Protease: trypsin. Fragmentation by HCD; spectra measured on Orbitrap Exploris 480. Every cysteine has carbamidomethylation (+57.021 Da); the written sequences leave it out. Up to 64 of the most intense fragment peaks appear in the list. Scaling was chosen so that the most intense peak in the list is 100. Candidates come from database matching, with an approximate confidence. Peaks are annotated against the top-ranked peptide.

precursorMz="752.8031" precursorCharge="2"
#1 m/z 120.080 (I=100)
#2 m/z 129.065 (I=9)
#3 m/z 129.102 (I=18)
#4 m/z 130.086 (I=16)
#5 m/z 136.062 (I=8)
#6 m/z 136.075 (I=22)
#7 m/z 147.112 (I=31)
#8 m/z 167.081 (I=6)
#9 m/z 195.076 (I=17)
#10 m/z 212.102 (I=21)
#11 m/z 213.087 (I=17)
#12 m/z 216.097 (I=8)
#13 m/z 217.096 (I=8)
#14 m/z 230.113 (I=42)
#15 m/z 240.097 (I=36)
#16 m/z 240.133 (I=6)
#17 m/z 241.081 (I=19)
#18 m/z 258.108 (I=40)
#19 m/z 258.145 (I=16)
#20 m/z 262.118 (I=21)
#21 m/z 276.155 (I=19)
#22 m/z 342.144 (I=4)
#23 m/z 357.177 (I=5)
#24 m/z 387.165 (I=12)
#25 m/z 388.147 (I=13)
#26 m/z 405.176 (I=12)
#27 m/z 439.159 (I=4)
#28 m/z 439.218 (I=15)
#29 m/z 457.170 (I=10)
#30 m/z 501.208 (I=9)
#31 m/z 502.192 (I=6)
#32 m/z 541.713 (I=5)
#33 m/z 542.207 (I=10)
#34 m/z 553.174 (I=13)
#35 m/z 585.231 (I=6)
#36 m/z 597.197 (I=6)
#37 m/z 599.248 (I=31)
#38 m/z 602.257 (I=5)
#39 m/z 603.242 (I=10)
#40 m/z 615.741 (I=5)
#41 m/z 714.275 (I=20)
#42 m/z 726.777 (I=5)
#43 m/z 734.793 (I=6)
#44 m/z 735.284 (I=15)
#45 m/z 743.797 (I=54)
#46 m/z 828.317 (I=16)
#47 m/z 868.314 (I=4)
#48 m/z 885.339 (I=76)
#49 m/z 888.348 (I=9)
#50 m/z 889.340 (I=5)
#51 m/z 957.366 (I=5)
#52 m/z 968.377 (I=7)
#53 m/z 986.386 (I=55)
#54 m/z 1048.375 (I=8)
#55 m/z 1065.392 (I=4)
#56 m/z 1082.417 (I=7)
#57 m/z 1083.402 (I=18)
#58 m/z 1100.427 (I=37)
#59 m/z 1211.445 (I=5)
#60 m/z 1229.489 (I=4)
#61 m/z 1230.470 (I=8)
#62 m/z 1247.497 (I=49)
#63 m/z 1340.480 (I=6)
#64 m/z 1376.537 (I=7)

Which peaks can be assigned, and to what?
{"147.112": "y1 +K", "276.155": "y2 +E", "439.218": "y3 +Y", "599.248": "y4 +C", "714.275": "y5 +D", "828.317": "y6 +N", "885.339": "y7 +G", "986.386": "y8 +T", "1100.427": "y9 +N", "1247.497": "y10 +F", "1376.537": "y11 +E", "258.108": "b2 +QE", "405.176": "b3 +F", "129.102": "y1-H2O", "130.086": "y1-NH3", "258.145": "y2-H2O", "868.314": "y7-NH3", "968.377": "y8-H2O", "1082.417": "y9-H2O", "1083.402": "y9-NH3", "541.713": "y9-H2O++", "542.207": "y9-NH3++", "1229.489": "y10-H2O", "1230.470": "y10-NH3", "615.741": "y10-NH3++", "240.097": "b2-H2O", "241.081": "b2-NH3", "387.165": "b3-H2O", "388.147": "b3-NH3", "501.208": "b4-H2O", "502.192": "b4-NH3", "602.257": "b5-H2O", "603.242": "b5-NH3", "888.348": "b8-H2O", "1048.375": "b9-H2O", "1211.445": "b10-H2O", "1340.480": "b11-H2O", "230.113": "a2", "743.797": "parent-H2O++", "216.097": "NT internal", "262.118": "FN internal", "553.174": "NDCY internal", "120.080": "imm F", "136.075": "imm Y"}

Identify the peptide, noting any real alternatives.
QEFNTGNDCYEK (near certain, 99%)

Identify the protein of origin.
Myrosinase-associated protein (HID58_020627, A0ABQ8CU55, Brassica napus), residues 235 to 246; number of other genes with the same peptide: 4.

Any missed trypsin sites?
Count: 0.

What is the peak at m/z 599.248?
Ion y4 is the peak at m/z 599.248: the last 4 residues (CYEK), charge 1+.

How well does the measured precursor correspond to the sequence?
With a calculated m/z of 752.8041, the error comes to -1.3 ppm.